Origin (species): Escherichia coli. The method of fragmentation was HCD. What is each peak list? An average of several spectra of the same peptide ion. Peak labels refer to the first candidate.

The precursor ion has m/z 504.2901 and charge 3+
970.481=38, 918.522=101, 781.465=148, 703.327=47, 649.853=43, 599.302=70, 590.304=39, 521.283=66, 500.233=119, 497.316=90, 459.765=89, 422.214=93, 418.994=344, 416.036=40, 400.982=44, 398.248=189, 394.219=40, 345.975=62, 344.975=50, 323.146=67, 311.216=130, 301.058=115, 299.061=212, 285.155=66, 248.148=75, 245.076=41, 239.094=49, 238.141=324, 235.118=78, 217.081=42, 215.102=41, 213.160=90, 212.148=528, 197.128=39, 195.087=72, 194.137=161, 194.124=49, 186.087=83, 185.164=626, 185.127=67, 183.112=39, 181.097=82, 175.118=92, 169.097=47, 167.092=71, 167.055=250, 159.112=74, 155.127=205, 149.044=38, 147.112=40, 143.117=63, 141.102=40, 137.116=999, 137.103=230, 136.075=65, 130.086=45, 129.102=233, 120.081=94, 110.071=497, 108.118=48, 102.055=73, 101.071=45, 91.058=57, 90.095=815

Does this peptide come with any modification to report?
Yes, list a heavy SILAC label on K5 and a heavy SILAC label on K14.

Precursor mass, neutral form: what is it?
Multiplying (m/z − 1.00728) by 3 gives a neutral mass of 1509.848 Da.

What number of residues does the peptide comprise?
The peptide is 14 residues long.

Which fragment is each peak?
155.127 -> y1 +K(+8), 212.148 -> y2 +G, 311.216 -> y3 +V, 398.248 -> y4 +S, 497.316 -> y5 +V, 781.465 -> y8 +GQV, 918.522 -> y9 +H, 459.765 -> y9(2+), 649.853 -> y12(2+) +DEK(+8), 213.160 -> b2 +LV, 137.116 -> y1-H2O, 194.137 -> y2-H2O, 185.164 -> a2, 285.155 -> internal GQV, 323.146 -> internal HGQ, 422.214 -> internal HGQV, 101.071 -> imm(Q), 102.055 -> imm(E), 110.071 -> imm(H)

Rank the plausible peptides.
LVDEK(+8)HGQVVSVGK(+8), 99%

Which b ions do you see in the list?
b2.

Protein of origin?
Phosphopentomutase (deoB, P0A6K6), residues 246 to 259.

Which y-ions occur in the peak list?
y1, y2, y3, y4, y5, y8, y9 and y12.